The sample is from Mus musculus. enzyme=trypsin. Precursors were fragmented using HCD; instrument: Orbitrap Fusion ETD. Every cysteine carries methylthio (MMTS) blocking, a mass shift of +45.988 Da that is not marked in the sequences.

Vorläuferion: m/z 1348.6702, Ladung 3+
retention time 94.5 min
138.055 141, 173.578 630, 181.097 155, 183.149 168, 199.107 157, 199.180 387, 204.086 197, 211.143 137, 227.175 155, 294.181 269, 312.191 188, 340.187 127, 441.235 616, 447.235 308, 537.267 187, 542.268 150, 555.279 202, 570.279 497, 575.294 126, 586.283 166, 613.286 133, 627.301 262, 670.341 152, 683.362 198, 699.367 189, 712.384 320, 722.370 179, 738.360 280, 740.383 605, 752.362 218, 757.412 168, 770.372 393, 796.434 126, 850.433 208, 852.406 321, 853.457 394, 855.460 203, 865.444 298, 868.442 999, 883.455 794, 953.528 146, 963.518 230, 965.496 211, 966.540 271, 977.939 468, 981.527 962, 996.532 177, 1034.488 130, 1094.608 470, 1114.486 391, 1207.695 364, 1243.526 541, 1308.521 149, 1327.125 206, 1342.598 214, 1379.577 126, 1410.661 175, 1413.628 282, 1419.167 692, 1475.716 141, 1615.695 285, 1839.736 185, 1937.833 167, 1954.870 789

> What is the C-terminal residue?
Lysine [K].

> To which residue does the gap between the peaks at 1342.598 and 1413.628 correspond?
gap=71.030; residue=alanine (A); residue mass=71.037

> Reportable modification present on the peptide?
None to report.

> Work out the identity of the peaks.
447.235 [y3 +HYK], 575.294 [y4 +Q], 738.360 [y5 +Y], 852.406 [y6 +N], 965.496 [y7 +L], 1114.486 [y8 +C], 1243.526 [y9 +E], 1342.598 [y10 +V], 1413.628 [y11 +A], 1615.695 [y13 +SD], 1954.870 [y16 +PLE], 977.939 [y16^2+], 1034.488 [y17^2+ +L], 1327.125 [y23^2+], 1419.167 [y25^2+ +PS], 1475.716 [y26^2+ +L], 227.175 [b2 +II], 796.434 [b7], 853.457 [b8 +G], 966.540 [b9 +L], 1094.608 [b10 +Q], 1207.695 [b11 +L], 1937.833 [y16-NH3], 1410.661 [y25-NH3^2+], 199.180 [a2], 181.097 [internal-PT-H2O], 183.149 [internal-IP-CO], 199.107 [internal-PT], 211.143 [internal-IP], 294.181 [internal-IPT-H2O], 312.191 [internal-IPT], 340.187 [internal-PLE], 441.235 [internal-PTLE], 555.279 [internal-PSPTAT], 570.279 [internal-PTLEE], 586.283 [internal-PTATSQ], 613.286 [internal-PLESDA], 627.301 [internal-PTLEEG]

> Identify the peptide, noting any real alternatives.
IIPTLEEGLQLPSPTATSQLPLESDAVECLNYQHYK [near certain]

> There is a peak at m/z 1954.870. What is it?
Ion: y16. m/z: 1954.870. Corresponds to the last 16 residues (PLESDAVECLNYQHYK), charge 1+.

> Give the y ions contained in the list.
y3, y4, y5, y6, y7, y8, y9, y10, y11, y13, y16, y17, y23, y25 and y26.